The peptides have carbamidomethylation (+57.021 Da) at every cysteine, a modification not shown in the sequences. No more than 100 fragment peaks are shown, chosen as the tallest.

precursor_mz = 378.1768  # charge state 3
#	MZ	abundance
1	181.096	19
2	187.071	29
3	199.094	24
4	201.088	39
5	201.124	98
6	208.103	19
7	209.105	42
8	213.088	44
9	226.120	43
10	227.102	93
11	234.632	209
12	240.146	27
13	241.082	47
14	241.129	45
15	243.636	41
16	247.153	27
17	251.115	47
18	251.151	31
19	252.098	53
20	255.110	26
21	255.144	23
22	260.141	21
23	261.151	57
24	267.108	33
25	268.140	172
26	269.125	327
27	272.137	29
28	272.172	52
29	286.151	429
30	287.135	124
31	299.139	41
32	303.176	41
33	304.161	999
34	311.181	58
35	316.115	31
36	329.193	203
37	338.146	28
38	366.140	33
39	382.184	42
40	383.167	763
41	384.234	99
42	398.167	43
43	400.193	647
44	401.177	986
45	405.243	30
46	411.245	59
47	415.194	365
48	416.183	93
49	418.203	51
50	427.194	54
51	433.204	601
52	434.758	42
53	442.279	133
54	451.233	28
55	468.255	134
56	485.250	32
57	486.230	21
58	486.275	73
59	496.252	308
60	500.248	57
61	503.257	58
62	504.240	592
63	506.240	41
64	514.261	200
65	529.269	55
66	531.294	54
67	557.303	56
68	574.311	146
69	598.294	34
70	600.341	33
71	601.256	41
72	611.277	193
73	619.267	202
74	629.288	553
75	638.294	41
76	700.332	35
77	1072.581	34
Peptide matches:
1. ERDIDAEER	probable, 90%
Elemental formula: C44H73N15O20; Calculated mass: 1131.5156 Da; Matched intensity: 66%; Bond coverage: 6 of 8; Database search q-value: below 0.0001; Protein: Cilia- and flagella-associated protein 53 (LMXM_23_1450, E9AWH7); Protein positions: 402-410; Protein's organism: Leishmania mexicana; Precursor neutral mass: 1131.509 Da
Labelled peaks: y2 304.16, y3 433.20, y4 504.24, y5 619.27, b2 286.15, b3 401.18, b4 514.26, b5 629.29, b6 700.33, y2-NH3 287.14, y3-H2O 415.19, y4-H2O 486.23, y5-H2O 601.26, b2-H2O 268.14, b2-NH3 269.13, b3-H2O 383.17, b4-H2O 496.25, b5-H2O 611.28, internal-DA 187.07, internal-AE 201.09, internal-RD 272.14, internal-DAE 316.12, internal-RDID 500.25

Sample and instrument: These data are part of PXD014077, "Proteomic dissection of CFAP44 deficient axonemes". Species of origin: Leishmania mexicana MHOM/GT/2001/U1103. Sample conditions: strain: MHOM/GT/2001/U1103 Cas9 T7; material: flagellar skeletons (axonemes) of promastigotes; genotype: parental (Cas9 T7); extract: detergent- and salt-insoluble flagellar skeleton fraction. Peptides were generated by digestion with trypsin. Instrument: Q Exactive; fragmentation: HCD.